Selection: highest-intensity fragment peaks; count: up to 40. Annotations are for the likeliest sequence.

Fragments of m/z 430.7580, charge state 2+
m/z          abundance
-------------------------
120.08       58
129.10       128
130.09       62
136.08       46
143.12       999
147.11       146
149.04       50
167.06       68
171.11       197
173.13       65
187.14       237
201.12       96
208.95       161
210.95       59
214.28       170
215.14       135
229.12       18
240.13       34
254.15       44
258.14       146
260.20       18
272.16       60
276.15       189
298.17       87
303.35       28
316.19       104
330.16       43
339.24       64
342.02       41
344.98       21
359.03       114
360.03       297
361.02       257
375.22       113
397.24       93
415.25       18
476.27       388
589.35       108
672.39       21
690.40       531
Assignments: 147.11 = y1 | 276.15 = y2 | 375.22 = y3 | 476.27 = y4 | 589.35 = y5 | 690.40 = y6 | 171.11 = b2 | 272.16 = b3 | 129.10 = y1-H2O | 130.09 = y1-NH3 | 258.14 = y2-H2O | 672.39 = y6-H2O | 254.15 = b3-H2O | 143.12 = a2 | 173.13 = int(TV-CO) | 187.14 = int(IT-CO) | 201.12 = int(TV) | 215.14 = int(IT) | 229.12 = int(VE) | 298.17 = int(TIT-H2O) | 316.19 = int(TIT) | 330.16 = int(TVE) | 415.25 = int(TITV)
Best candidate: GITITVEK
Posterior probability: 99%
Elemental formula: C38H69N9O13; Calculated mass: 859.5015 Da; Precursor error: -0.0 ppm; Share of listed intensity explained: 71%; Backbone bonds with an ion: 6 of 7; From protein: Large ribosomal subunit protein uL6 (rplF, B9L6L8); Observed mass: 859.501 Da

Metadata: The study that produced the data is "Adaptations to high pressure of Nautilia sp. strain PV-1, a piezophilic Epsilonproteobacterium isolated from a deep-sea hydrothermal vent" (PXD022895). The sample was obtained from Nautilia sp. PV-1. The study examines how hydrostatic pressure affects protein expression in a piezophilic, thermophilic, chemolithoautotrophic deep-sea vent bacterium. Cells were grown in a high-pressure continuous culture at high pressure (20 MPa) and low pressure, and in low-pressure batch culture, and compared by label-free spectral-counting proteomics with two biological and two technical replicates. Sample conditions: strain: PV-1; material: cells; genome: NZ_CP026530. Peptides were generated by digestion with trypsin. Measurements were performed with Q Exactive HF as the instrument.